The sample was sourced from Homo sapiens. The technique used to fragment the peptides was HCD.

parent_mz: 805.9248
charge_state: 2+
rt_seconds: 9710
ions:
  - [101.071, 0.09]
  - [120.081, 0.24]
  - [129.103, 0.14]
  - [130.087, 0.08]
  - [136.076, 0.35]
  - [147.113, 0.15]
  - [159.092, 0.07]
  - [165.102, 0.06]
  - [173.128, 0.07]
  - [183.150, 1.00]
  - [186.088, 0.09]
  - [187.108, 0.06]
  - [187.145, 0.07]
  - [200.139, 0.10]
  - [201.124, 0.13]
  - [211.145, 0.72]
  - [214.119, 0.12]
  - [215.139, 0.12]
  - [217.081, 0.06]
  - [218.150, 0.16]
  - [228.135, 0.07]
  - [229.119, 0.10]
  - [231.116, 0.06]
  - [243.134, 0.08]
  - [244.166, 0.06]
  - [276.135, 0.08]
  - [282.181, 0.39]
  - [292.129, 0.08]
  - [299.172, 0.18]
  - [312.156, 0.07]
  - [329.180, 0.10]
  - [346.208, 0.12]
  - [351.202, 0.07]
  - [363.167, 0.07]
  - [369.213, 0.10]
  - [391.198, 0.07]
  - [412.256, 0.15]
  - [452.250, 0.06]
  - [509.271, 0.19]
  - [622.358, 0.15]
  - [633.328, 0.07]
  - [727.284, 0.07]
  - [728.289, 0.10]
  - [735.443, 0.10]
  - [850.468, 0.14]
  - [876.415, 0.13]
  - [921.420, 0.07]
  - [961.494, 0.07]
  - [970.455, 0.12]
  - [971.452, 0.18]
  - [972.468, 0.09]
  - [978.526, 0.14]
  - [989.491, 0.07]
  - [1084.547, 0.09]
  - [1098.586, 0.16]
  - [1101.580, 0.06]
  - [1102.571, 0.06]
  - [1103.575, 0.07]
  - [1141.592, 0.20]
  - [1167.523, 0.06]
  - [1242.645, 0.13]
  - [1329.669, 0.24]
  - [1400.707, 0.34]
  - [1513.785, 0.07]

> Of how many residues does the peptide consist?
Peptide length = 14 residues.

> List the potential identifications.
PLASTYQDILYQAK
Estimated confidence: 99%
Alternatives: none

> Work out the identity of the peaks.
* 183.15 = a2+
* 211.15 = b2+
* 282.18 = b3+
* 136.08 = imm. Y
* 1400.71 = y12+
* 1329.67 = y11+
* 1141.59 = y9+
* 509.27 = y4+
* 218.15 = y2+
* 622.36 = y5+
* 147.11 = y1+
* 129.10 = y1-H2O+
* 850.47 = y7+
* 978.53 = y8+
* 1242.65 = y10+
* 201.12 = y2-NH3+
* 876.42 = b8+
* 346.21 = y3+
* 329.18 = y3-NH3+
* 369.21 = b4+
* 735.44 = y6+
* 200.14 = y2-H2O+
* 229.12 = int(DI)
* 972.47 = b9-NH3+
* 101.07 = imm. Q
* 130.09 = y1-NH3+
* 292.13 = int(YQ)
* 961.49 = y8-NH3+
* 363.17 = int(YQA)
* 633.33 = b6+
* 989.49 = b9+
* 1513.79 = y13+
* 351.20 = b4-H2O+
* 1103.58 = b10+ isotope
* 1102.57 = b10+
* 452.25 = b5-H2O+

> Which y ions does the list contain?
y1, y2, y3, y4, y5, y6, y7, y8, y9, y10, y11, y12 and y13.